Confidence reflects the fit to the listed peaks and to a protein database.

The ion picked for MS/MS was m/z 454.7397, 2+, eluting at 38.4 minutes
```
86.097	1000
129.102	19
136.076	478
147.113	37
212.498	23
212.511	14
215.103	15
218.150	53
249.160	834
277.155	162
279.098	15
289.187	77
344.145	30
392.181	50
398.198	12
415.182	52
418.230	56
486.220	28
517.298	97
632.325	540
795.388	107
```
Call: LYDVEAAK
Confidence in the match: 0.99
PTMs: none
Elemental formula: C41H65N9O14
Mass error: -0.3 ppm
Intensity explained: 98%
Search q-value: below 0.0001
Protein: Large subunit ribosomal protein L23 (CNAG_03053, J9VGW3)
Position in protein: 114-121
Taxon: Cryptococcus neoformans
Neutral mass: 907.465 Da
Order taken from the database: none
Fragment matches:
imm(L/I) 86.097
y1-H2O 129.102
imm(Y) 136.076
y1 147.113
int. DV 215.103
y2 218.150
a2 249.160
b2 277.155
int. YD 279.098
y3 289.187
int. DVE 344.145
b3 392.181
y7^2+ 398.198
int. DVEA 415.182
y4 418.230
y5 517.298
y6 632.325
y7 795.388

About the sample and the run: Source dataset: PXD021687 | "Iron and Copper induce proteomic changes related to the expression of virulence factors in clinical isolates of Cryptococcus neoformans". Sampled organism(s): Cryptococcus neoformans VNI. Recorded for this sample: strain: clinical isolate 2807 (VNI); material: cytoplasmic protein extract of yeast cells; medium: minimal medium. Peptides were generated by digestion with trypsin. The peptides were measured on Q Exactive HF.